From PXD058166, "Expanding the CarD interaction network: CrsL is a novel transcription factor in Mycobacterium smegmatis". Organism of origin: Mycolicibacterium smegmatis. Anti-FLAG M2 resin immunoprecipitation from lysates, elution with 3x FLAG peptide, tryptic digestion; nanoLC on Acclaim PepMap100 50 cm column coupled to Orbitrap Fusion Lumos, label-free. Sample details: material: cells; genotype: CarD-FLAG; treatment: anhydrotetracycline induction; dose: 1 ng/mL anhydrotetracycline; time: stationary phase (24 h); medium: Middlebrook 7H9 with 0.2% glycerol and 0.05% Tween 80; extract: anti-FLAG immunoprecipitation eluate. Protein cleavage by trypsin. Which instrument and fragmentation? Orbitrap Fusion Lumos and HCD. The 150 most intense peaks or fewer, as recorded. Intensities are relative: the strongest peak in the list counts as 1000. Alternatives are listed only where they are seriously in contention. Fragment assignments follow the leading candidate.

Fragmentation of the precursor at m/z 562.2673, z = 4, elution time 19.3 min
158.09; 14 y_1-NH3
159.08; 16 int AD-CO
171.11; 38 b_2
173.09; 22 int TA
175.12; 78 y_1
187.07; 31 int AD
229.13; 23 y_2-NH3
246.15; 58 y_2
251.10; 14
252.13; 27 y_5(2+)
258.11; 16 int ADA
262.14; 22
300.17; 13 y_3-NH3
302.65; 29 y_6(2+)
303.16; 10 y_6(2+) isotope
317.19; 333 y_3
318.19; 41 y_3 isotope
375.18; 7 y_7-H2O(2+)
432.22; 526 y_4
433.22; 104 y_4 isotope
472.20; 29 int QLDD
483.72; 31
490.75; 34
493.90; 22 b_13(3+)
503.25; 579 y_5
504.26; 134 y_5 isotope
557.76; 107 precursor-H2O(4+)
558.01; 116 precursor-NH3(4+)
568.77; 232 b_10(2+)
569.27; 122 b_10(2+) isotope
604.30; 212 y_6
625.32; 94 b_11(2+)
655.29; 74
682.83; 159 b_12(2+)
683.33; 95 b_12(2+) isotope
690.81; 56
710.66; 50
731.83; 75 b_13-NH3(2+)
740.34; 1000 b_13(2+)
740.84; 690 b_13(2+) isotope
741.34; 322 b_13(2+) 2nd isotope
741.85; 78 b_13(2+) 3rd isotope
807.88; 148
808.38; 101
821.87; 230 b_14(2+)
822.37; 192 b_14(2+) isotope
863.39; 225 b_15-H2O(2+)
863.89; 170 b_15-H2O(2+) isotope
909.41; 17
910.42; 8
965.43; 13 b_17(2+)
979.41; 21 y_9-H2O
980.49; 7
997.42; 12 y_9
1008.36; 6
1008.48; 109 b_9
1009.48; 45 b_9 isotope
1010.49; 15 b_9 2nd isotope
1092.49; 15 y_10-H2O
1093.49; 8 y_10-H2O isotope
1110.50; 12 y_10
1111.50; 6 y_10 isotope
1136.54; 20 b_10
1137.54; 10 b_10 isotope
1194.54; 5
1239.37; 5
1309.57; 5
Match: VAAERESQHQLDDYTADAAR
Probability correct: 0.99
Next best: none in contention
Modified residues: none
Formula: C92H144N30O36
Intensity explained: 92%
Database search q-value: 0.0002
Order not shown by the fragments: V1-A2, A3-H9